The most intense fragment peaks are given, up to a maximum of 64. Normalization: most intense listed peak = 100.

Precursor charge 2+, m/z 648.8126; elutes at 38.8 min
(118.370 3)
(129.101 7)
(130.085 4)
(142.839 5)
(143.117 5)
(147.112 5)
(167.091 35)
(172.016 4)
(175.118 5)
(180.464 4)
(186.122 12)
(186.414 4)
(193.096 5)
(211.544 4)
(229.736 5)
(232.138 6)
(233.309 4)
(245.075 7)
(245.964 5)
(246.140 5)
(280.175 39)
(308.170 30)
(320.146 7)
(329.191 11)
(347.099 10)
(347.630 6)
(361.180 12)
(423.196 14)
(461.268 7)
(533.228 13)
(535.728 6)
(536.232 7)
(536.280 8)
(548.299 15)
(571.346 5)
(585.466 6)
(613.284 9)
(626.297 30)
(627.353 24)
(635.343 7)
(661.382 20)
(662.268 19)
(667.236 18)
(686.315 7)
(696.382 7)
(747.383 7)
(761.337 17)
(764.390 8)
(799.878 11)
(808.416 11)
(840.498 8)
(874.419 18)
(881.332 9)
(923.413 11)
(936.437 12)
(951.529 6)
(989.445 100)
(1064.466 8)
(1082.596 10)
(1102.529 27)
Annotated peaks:
- y1, 175.118
- y2, 232.138
- y3, 361.180
- y5, 533.228
- y6, 662.268
- y7, 761.337
- y8, 874.419
- y9, 989.445
- y10, 1102.529
- b2, 308.170
- b3, 423.196
- b4, 536.280
- b5, 635.343
- b6, 764.390
- b8, 936.437
- a1, 167.091
- a2, 280.175
- internal-DE, 245.075
Peptide call: (cam)-HIDLVEGDEGR [60%] or H(cam)IDLVEGDEGR [30%]
Source protein: Hexokinase-1 (HK1, P19367)

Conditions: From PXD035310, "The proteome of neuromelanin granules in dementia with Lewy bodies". Origin (species): Homo sapiens. Exploratory study of the proteome of neuromelanin granules and the surrounding substantia nigra tissue, isolated by laser microdissection from post-mortem brains of dementia with Lewy bodies cases and healthy controls. Global label-free data-dependent proteomics was validated by targeted parallel reaction monitoring. The protease used was trypsin. Acquisition: HCD on Orbitrap Fusion Lumos.